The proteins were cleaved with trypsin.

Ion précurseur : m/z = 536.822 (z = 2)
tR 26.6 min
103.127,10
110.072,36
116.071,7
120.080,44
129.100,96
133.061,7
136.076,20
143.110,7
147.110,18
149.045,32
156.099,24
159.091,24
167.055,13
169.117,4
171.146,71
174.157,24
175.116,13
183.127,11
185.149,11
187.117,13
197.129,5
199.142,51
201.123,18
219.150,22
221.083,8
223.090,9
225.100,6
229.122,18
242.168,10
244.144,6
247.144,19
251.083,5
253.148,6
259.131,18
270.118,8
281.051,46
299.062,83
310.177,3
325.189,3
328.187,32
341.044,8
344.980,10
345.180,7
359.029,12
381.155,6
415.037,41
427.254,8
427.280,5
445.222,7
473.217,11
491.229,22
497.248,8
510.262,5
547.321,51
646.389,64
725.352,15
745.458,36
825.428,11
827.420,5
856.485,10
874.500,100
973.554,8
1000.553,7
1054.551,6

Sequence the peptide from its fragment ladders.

Since the precursor at m/z 536.822 has charge 2+, its neutral mass is 1071.629 Da.

In the y series, reading runs from the C-terminus and begins at water plus a proton (19.018):
y1 175.116: +156.098 = R
y? 547.321: +372.205 = an unread stretch
y? 646.389: +99.068 = V
y? 745.458: +99.069 = V
y? 874.500: +129.042 = E
y? 973.554: +99.054 = V
From the last y ion up to MH+: 99.08 = V

b ladder (N-terminus first), start = proton (1.007):
b2 199.142: +198.135 = perhaps V + V
b3 328.187: +129.045 = E
b4 427.254: +99.067 = V

Putting the steps together: VVEVV<372.205>R. This is not a full sequence.

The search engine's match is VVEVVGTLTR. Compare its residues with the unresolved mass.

GTLT accounts for the 372.205 gap (calc. 372.201).
The peptide's calculated mass is 1071.629 Da.

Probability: 99%
Labelled peaks:
- a2, 171.146
- y1, 175.116
- b2, 199.142
- b3-H2O, 310.177
- b3, 328.187
- b4, 427.254
- y5, 547.321
- y6, 646.389
- y7, 745.458
- y8-H2O, 856.485
- y8, 874.500
- y9, 973.554